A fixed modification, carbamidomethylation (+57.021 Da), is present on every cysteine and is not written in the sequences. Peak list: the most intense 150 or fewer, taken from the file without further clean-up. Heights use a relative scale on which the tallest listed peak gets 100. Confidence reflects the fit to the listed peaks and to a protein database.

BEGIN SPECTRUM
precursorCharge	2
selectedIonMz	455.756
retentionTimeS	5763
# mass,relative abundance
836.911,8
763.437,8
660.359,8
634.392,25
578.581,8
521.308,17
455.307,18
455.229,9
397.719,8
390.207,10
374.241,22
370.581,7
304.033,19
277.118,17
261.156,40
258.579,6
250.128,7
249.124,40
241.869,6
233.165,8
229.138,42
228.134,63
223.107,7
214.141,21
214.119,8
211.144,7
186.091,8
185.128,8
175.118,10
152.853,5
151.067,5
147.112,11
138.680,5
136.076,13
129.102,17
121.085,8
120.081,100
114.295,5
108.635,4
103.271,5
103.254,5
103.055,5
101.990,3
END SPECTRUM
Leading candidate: FELFIGGK - 99%
Explained intensity: 59%; Protein: Lysine--tRNA ligase (lysS, A0AAI8MIZ1); Protein's organism: Helicobacter cinaedi; Measured neutral mass: 909.497 Da; Residues the ladder does not order: none
Matched peaks:
imm F	120.08
IGG internal	228.13
a2	249.12
y3	261.16
y6	634.39
y4	374.24
b2	277.12
y5	521.31
y1-H2O	129.10
y1	147.11
b3	390.21
y7	763.44
imm F iso1	121.09
a2 iso1	250.13

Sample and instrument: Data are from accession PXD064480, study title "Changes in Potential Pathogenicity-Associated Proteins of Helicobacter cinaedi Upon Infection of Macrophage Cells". Species: Helicobacter cinaedi CCUG 18818 = ATCC BAA-847. Proteome of Helicobacter cinaedi strain BAA-847 was profiled under standard culture conditions and after 24 h infection of M1-type macrophages derived from donor blood, to find proteins linked to pathogenicity and foam cell formation. Recorded for this sample: strain: ATCC BAA-847. Cleaved with trypsin. The peptides were measured on Q Exactive HF.